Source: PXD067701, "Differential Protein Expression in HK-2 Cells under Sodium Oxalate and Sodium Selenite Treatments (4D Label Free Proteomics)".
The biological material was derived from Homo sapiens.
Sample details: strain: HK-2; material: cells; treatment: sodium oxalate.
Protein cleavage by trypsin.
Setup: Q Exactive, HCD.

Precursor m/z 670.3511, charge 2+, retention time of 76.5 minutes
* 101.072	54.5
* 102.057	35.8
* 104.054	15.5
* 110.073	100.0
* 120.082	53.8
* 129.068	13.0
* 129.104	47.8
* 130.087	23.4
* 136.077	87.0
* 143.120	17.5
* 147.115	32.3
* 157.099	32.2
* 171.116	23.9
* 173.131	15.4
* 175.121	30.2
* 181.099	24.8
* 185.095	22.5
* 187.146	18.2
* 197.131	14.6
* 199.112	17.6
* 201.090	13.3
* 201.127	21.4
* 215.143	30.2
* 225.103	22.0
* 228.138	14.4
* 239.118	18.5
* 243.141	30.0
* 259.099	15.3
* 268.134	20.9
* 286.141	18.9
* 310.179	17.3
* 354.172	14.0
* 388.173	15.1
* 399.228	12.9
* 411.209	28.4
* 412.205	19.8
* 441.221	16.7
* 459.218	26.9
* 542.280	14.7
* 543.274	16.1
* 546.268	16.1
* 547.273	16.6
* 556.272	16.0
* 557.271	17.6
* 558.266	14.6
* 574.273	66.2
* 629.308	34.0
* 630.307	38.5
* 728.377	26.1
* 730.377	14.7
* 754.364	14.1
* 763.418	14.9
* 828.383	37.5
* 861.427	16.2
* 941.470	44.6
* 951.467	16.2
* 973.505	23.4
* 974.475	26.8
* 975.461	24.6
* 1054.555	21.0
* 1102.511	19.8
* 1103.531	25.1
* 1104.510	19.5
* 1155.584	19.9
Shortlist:
#1 SPTLLNC[Carbamidomethyl]LMYK: 99%
Chemical formula: C59H98N14O17S2; Calculated monoisotopic mass: 1338.6676 Da; Precursor error: +15.0 ppm; Share of listed intensity explained: 27%; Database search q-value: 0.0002; Taxon: Homo sapiens; Observed mass: 1338.688 Da; Order not shown by the fragments: S1-P2, N6-L8
What each peak is: Imm-Y 136.077; y1-H2O 129.104; y7 941.470; y6 828.383; y1 147.115; a2 157.099; y1-NH3 130.087; b2 185.095; y8 1054.555; b3-H2O 268.134; b3 286.141; y2 310.179; y3 441.221; Imm-M 104.054; b4 399.228